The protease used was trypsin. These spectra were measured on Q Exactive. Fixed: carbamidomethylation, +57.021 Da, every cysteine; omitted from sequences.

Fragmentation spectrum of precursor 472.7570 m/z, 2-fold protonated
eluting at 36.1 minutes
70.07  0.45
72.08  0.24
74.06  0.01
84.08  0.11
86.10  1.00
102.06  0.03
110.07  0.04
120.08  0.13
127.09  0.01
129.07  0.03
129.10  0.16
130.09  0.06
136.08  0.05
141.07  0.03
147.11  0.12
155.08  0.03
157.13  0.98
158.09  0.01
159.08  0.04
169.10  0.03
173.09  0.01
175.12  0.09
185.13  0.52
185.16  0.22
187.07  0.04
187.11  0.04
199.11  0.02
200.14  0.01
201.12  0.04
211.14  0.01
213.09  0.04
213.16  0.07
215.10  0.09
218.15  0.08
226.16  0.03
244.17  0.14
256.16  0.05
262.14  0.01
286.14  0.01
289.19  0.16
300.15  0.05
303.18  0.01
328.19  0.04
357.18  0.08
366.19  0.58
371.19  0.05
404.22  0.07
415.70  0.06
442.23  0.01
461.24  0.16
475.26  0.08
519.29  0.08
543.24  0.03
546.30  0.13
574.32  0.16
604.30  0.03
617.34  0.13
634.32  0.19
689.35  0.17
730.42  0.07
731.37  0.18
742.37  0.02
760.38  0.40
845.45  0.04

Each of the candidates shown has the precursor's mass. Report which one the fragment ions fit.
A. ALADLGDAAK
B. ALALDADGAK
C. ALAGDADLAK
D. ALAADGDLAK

Candidate A.

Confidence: near certain
Annotation:
147.11 y1
218.15 y2
289.19 y3
404.22 y4
461.24 y5
574.32 y6
689.35 y7
760.38 y8
185.13 b2
256.16 b3
371.19 b4
129.10 y1-H2O
130.09 y1-NH3
200.14 y2-H2O
201.12 y2-NH3
742.37 y8-H2O
157.13 a2
159.08 int(AD-CO)
187.07 int(AD)
286.14 int(DLG)
300.15 int(LAD)
84.08 immonium K-NH3
86.10 immonium L/I